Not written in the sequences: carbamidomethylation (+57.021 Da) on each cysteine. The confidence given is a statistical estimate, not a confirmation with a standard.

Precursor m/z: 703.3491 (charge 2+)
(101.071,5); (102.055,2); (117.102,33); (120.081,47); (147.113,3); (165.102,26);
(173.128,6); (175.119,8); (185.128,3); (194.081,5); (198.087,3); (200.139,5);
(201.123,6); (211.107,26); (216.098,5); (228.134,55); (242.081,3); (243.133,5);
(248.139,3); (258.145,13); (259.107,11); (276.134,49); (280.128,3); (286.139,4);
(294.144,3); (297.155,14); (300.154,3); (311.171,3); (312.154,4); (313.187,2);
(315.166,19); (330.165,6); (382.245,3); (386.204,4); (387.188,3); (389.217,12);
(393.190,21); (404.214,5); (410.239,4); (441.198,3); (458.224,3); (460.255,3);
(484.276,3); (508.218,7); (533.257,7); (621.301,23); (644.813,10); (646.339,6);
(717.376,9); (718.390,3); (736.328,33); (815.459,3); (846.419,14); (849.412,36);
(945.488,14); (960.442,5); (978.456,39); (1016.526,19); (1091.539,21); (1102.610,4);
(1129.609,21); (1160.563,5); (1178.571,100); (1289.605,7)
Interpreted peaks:
ion	m/z
Q immonium	101.071
E immonium	102.055
int. SL-CO	173.128
y1	175.119
int. QS-H2O	198.087
a2	200.139
int. SL	201.123
b2-NH3	211.107
int. QS	216.098
b2	228.134
int. LE	243.133
b3-H2O	297.155
int. SLE-H2O	312.154
b3	315.166
int. SLE	330.165
y3	393.190
b4-H2O	410.239
int. QSLE	458.224
y4	508.218
y5	621.301
y11-H2O^2	644.813
y6	736.328
y7	849.412
y8-H2O	960.442
y8	978.456
y9	1091.539
y10-H2O	1160.563
y10	1178.571
y11-NH3	1289.605
Proposed peptide: VQSLEIDLDSMR 90%
Monoisotopic mass: 1404.6919 Da; Error: -5.9 ppm; Share of listed intensity explained: 58%; Species: Homo sapiens; Neutral mass: 1404.684 Da; Residues the ladder does not order: V1-Q2, S10-M11
Probable second peptide in the scan: FQLAVEALEQEK (2+, m/z 702.87): y1 147.113, b2 276.134, b3 389.217, y3 404.214, b4 460.255, y4 533.257, y5 646.339, y6 717.376, y7 846.419, y8 945.488, y9 1016.526, y10 1129.609

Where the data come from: Biological source: Homo sapiens. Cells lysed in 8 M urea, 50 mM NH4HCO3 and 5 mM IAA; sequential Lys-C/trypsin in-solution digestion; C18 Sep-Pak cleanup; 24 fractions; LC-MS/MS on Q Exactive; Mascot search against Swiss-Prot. Sample conditions: run type: fraction series; strain: Hep3B; material: cells; health: hepatocellular carcinoma; method: Q Exactive, data-dependent LC-MS/MS; fraction: fraction 4. Method used for fragmentation: HCD.